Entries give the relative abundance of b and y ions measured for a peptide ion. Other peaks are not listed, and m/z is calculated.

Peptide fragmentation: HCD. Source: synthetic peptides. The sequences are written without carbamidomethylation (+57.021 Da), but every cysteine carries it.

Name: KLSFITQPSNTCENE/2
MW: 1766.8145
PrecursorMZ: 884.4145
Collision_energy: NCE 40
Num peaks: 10
148.0604 473 y1
242.1863 527 b2
329.2183 380 b3
458.2686 164 b8^2
476.2867 408 b4
589.3708 791 b5
690.4185 379 b6
818.4771 999 b7
950.3520 281 y8
1002.5618 139 b9

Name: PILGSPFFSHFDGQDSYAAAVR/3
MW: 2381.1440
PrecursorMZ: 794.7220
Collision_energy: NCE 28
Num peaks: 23
175.1190 229 y1
211.1441 943 b2
324.2282 180 b3
381.2496 78 b4
416.2616 45 y4
468.2816 173 b5
542.2847 67 b10^2
565.3344 63 b6
673.3324 53 b12^2
718.8313 47 y13^2
737.3940 163 y7
823.3859 57 b15^2
835.8815 94 y15^2
852.4210 95 y8
946.5033 152 b9
957.9421 478 y17^2
1001.4581 107 y18^2
1029.9689 551 y19^2
1037.5011 123 y10
1086.5109 999 y20^2
1143.0529 152 y21^2
1152.5280 120 y11
1299.5964 78 y12

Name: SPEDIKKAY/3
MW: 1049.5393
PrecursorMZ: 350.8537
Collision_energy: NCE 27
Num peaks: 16
182.0812 194 y1
185.0921 114 b2
253.1183 77 y2
255.1577 11 y4^2
311.6998 999 y5^2
314.1347 56 b3
369.2133 25 y6^2
381.2133 191 y3
429.1616 220 b4
433.7346 146 y7^2
435.2400 15 b8^2
482.2609 813 y8^2
509.3082 417 y4
622.3923 62 y5
737.4192 136 y6
866.4618 106 y7